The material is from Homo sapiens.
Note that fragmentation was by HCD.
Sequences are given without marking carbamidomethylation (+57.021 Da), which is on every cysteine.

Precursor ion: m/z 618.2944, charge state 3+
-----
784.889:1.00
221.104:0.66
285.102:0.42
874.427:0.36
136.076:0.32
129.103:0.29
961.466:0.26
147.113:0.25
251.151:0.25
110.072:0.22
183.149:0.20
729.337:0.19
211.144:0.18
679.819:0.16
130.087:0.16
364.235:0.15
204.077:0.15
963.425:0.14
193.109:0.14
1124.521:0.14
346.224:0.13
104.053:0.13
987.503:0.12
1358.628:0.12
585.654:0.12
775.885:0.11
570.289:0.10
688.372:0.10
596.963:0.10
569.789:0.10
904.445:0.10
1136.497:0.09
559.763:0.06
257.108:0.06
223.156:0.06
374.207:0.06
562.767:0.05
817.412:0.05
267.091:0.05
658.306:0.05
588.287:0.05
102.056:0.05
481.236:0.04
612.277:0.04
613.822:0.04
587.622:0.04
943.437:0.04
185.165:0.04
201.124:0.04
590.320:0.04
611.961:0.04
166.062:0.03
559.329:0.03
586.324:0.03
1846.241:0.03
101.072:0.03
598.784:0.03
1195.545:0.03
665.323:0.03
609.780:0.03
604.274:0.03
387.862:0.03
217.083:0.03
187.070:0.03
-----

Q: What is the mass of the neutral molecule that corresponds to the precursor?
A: Computed: 1851.861 Da. Method: (m/z − 1.00728) × 3.

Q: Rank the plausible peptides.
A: M[Oxidation]HPIYAYGSEEQRQK
Confidence in the match: 0.99

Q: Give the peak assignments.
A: y13^2 at 784.889 | b2-CH4SO at 221.104 | b2 at 285.102 | imm Y at 136.076 | y1-H2O at 129.103 | y8 at 961.466 | y1 at 147.113 | imm H at 110.072 | internal PI-CO at 183.149 | b6 at 729.337 | internal PI at 211.144 | y11^2 at 679.819 | y1-NH3 at 130.087 | y9 at 1124.521 | imm M at 104.053 | y11 at 1358.628 | y13-H2O^2 at 775.885 | y5 at 688.372 | precursor-CH4SO^3 at 596.963 | y7 at 904.445 | a2 at 257.108 | internal PIY at 374.207 | y9^2 at 562.767 | y6 at 817.412 | b2-H2O at 267.091 | b5 at 658.306 | imm E at 102.056 | y8^2 at 481.236 | y4 at 559.329 | imm Q at 101.072 | internal PIYAYG at 665.323 | internal SE at 217.083

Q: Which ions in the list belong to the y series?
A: y1, y4, y5, y6, y7, y8, y9, y11 and y13.

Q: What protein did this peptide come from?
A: Glutaryl-CoA dehydrogenase, mitochondrial (GCDH, Q92947), residues 149 to 163.

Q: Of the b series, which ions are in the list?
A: b2, b5 and b6.

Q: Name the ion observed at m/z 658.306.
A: Ion: b5. m/z: 658.306. Corresponds to the first 5 residues (MHPIY), charge 1+.